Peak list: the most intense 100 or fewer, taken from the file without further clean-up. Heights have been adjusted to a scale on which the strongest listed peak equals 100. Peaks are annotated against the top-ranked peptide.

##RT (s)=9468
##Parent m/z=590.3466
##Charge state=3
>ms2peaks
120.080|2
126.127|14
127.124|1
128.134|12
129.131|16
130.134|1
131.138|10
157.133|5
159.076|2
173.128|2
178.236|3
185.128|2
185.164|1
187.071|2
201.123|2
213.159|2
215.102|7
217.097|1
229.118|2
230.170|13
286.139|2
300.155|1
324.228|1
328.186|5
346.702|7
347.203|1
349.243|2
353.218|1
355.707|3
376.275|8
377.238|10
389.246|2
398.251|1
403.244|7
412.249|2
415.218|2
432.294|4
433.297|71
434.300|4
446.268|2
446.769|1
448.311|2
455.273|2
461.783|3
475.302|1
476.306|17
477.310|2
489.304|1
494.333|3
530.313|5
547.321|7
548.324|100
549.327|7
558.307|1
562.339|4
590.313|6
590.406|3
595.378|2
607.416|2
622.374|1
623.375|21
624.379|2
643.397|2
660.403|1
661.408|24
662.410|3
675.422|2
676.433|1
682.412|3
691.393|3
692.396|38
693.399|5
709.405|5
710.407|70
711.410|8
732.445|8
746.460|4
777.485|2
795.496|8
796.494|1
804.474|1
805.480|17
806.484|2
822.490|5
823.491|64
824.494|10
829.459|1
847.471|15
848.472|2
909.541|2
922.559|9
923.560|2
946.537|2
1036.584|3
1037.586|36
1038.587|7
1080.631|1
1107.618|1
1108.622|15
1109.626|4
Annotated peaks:
y1+ +K(tmt): 376.275
y2+ +G: 433.297
y3+ +N(deam): 548.324
y4+ +I: 661.408
y5+ +A: 732.445
y6+ +D: 847.471
y7+ +V: 946.537
y8++ +L: 530.313
b1+ +(tmt)-F: 377.238
b2+ +V: 476.306
b3+ +F: 623.375
b4+ +S: 710.407
b5+ +L: 823.491
b6+ +V: 922.559
b7+ +D: 1037.586
b8+ +A: 1108.622
y4-H2O+: 643.397
y6-H2O+: 829.459
b4-H2O+: 692.396
b5-H2O+: 805.480
a1+: 349.243
a2+: 448.311
a3+: 595.378
a4+: 682.412
a5+: 795.496
a8+: 1080.631
int(AI-CO): 157.133
int(DA-CO): 159.076
int(SL-CO): 173.128
int(AI): 185.128
int(LV-CO): 185.164
int(DA): 187.071
int(SL): 201.123
int(LV): 213.159
int(VD): 215.102
int(IN(deam)): 229.118
int(VDA): 286.139
int(DAI): 300.155
int(LVD): 328.186
int(SLVD): 415.218
F immonium: 120.080
cleaved tag: 230.170
reporter ion: 126.127
reporter ion: 127.124
reporter ion: 128.134
reporter ion: 129.131
reporter ion: 130.134
reporter ion: 131.138
y2+ 13C: 434.300
b2+ 13C: 477.310
y3+ 13C: 549.327
b3+ 13C: 624.379
y4+ 13C: 662.410
b4-H2O+ 13C: 693.399
b4+ 13C: 711.410
a5+ 13C: 796.494
b5-H2O+ 13C: 806.484
b5+ 13C: 824.494
y6+ 13C: 848.472
b6+ 13C: 923.560
b7+ 13C: 1038.587
b8+ 13C: 1109.626
Match: (tmt)-FVFSLVDAIN(deam)GK(tmt) [0.99]
Chemical formula: C78[13C]8H135N15[15N]2O22
Calculated monoisotopic mass: 1768.0177 Da
Precursor error: +0.2 ppm
Bond coverage: 11 of 11
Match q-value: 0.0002
From protein: Malate dehydrogenase, mitochondrial (MDH2, K0J107)
Protein's organism: Felis catus
Stretches of unproven order: none

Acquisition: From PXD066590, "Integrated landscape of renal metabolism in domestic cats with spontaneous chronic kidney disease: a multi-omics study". The sample under study is from Felis catus. Sample details: material: kidney medulla. Proteins were subjected to digestion with trypsin. Note that the instrument was Orbitrap Fusion Lumos.